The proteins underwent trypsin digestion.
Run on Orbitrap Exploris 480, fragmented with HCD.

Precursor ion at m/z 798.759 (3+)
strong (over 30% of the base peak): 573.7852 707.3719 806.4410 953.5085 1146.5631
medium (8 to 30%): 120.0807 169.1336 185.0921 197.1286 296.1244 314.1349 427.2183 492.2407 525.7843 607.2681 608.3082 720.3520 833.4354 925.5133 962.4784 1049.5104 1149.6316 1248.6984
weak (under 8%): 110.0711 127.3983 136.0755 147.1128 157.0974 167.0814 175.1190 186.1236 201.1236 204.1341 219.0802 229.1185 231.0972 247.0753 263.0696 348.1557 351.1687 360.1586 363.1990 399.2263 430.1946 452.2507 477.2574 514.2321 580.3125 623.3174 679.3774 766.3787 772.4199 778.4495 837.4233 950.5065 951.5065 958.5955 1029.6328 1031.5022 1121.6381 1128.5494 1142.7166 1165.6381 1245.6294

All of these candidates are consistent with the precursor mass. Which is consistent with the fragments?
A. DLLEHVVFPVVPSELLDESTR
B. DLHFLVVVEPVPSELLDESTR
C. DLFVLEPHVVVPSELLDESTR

A - DLLEHVVFPVVPSELLDESTR. Counting the matched b and y ions gives 21 for A, 15 for B and 17 for C.

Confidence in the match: 99%
Marked peaks: 175.1190: y_1, 363.1990: y_3, 492.2407: y_4, 607.2681: y_5, 720.3520: y_6, 833.4354: y_7, 962.4784: y_8, 1049.5104: y_9, 1146.5631: y_10, 573.7852: y_10(2+), 1245.6294: y_11, 623.3174: y_11(2+), 229.1185: b_2, 608.3082: b_5, 707.3719: b_6, 806.4410: b_7, 953.5085: b_8, 477.2574: b_8(2+), 525.7843: b_9(2+), 1149.6316: b_10, 1248.6984: b_11, 1031.5022: y_9-18, 1128.5494: y_10-18, 201.1236: a_2, 580.3125: a_5, 679.3774: a_6, 778.4495: a_7, 925.5133: a_8, 1121.6381: a_10, 157.0974: int PS-28, 167.0814: int PS-18, 169.1336: int PV-28, 185.0921: int PS, 197.1286: int PV, 296.1244: int PSE-18, 314.1349: int PSE, 427.2183: int PSEL, 110.0711: imm(H), 120.0807: imm(F)